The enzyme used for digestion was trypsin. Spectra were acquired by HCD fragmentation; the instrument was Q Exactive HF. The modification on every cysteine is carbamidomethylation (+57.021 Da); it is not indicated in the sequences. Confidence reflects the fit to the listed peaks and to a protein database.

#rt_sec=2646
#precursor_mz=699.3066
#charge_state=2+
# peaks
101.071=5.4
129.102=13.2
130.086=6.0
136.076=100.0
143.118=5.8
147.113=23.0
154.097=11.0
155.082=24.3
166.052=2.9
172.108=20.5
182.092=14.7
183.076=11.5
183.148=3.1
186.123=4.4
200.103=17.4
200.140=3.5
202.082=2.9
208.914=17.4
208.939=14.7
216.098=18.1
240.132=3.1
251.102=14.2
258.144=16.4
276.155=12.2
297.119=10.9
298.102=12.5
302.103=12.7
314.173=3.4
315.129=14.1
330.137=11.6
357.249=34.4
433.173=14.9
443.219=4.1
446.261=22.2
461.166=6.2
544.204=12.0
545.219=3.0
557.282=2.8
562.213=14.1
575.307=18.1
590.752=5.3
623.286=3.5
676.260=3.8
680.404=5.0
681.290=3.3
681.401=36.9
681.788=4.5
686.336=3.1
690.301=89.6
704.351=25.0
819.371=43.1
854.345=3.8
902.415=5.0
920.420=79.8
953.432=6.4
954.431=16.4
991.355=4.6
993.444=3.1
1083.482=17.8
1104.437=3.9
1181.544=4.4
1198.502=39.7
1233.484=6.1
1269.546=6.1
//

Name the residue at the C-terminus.
The residue is lysine (K).

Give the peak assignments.
  101.07 a1+
  129.10 y1-H2O+
  130.09 y1-NH3+
  136.08 immonium Y
  147.11 y1+
  172.11 a2+
  182.09 b2-H2O+
  183.08 b2-NH3+
  200.10 b2+
  258.14 y2-H2O+
  276.16 y2+
  297.12 b3-H2O+
  298.10 b3-NH3+
  315.13 b3+
  446.26 y4+
  461.17 b4-NH3+
  562.21 b5-NH3+
  575.31 y5+
  590.75 y10-H2O++
  676.26 b6-H2O+
  686.34 y6-H2O+
  690.30 prec-H2O++
  704.35 y6+
  819.37 y7+
  902.42 y8-H2O+
  920.42 y8+
  991.36 b9-H2O+
  1083.48 y9+
  1104.44 b10-H2O+
  1198.50 y10+
  1233.48 b11-H2O+
  1269.55 y11+

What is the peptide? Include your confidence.
QADYTDEEGLEK [almost certain]

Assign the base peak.
Ion immonium Y is the peak at m/z 136.076: the immonium ion of tyrosine.